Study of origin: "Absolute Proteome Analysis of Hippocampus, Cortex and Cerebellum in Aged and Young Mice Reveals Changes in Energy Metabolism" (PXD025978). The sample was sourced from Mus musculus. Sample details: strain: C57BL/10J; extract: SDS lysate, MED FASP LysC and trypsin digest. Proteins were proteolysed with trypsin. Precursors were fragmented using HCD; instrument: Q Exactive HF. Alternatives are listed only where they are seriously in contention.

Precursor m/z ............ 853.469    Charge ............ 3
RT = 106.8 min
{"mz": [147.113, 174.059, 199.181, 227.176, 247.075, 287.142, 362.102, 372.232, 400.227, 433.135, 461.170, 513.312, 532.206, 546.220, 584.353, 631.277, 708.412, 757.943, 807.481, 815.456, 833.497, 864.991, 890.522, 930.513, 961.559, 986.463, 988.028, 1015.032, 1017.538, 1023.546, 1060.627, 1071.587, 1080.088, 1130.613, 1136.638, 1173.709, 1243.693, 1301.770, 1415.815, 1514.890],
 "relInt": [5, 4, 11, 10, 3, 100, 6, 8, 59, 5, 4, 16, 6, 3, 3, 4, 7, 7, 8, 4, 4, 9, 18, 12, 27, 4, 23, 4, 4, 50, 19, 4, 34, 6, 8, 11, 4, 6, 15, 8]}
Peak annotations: y1 +K (147.11), y7 (833.50), y8 +G (890.52), y9 +A (961.56), y10 +V (1060.63), y11 +L (1173.71), y12 +Q (1301.77), y13 +N (1415.82), y13++ (708.41), y14 +V (1514.89), y14++ (757.94), y15++ +V (807.48), y16++ +D (864.99), y17++ +M (930.51), y18++ +D (988.03), y19++ +A (1023.55), y20++ +L (1080.09), y21++ +L (1136.64), b1 +(ac)-M (174.06), b2 +L (287.14), b3 +L (400.23), b4 +L (513.31), b5 +A (584.35), y19-NH3++ (1015.03), a3 (372.23), int LL-CO (199.18), int LL (227.18), int DM (247.08), int DMD (362.10), int DMDV (461.17)
Peptide: (ac)-MLLLADMDVVNQLVAGGQFRVVK (high)
Modified residues: acetylation on the N-terminus; Calculated mass: 2557.3760 Da; Explained intensity: 92%; Bond coverage: 17 of 22; Protein: Synaptophysin (Syp, Q62277); Location: 1-23; Precursor neutral mass: 2557.385 Da